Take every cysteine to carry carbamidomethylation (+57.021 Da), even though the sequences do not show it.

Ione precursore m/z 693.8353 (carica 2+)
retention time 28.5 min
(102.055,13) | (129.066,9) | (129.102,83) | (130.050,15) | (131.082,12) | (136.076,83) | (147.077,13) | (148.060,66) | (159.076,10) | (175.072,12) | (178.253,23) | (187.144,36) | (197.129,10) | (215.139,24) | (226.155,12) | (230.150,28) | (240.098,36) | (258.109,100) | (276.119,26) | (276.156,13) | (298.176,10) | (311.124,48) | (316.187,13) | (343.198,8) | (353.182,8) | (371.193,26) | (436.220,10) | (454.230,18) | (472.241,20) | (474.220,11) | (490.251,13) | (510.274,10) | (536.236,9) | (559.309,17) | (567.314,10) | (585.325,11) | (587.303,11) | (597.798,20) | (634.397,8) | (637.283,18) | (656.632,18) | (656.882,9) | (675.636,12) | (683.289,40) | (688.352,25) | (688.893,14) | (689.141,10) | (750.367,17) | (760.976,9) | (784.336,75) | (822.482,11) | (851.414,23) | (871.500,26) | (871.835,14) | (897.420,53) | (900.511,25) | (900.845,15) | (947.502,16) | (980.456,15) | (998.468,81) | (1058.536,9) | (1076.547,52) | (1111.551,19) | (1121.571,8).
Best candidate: SSTLTLTKDEYE (99%)
Modifications: none
Elemental formula: C59H95N13O25
Calculated monoisotopic mass: 1385.6562 Da
Share of listed intensity explained: 64%
Bonds covered: 9 of 11
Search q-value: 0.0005
Measured neutral mass: 1385.656 Da
Termini: one end was not made by the enzyme
Order not fixed by the main ion series: K8-D9
Annotation:
ion	m/z
y1 +E	148.060
y2 +Y	311.124
y5 +KDE	683.289
y6 +T	784.336
y7 +L	897.420
y8 +T	998.468
y9 +L	1111.551
b2 +SS	175.072
b3 +T	276.119
b5 +LT	490.251
b9	947.502
b10 +E	1076.547
y1-H2O	130.050
y8-H2O	980.456
y10-H2O(2+)	597.798
b3-H2O	258.109
b4-H2O	371.193
b5-H2O	472.241
b6-H2O	585.325
b10-H2O	1058.536
a2	147.077
int(TL-CO)	187.144
int(TL-H2O)	197.129
int(TL)	215.139
int(TK)	230.150
int(TLT-H2O)	298.176
int(TLT)	316.187
int(TKDE)	474.220
int(KDEY)	536.236
immonium E	102.055
immonium Y	136.076

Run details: Species of origin: Homo sapiens. The peptides come from proteins digested with Glu-C. Spectra from Orbitrap Fusion Lumos, fragmentation method HCD.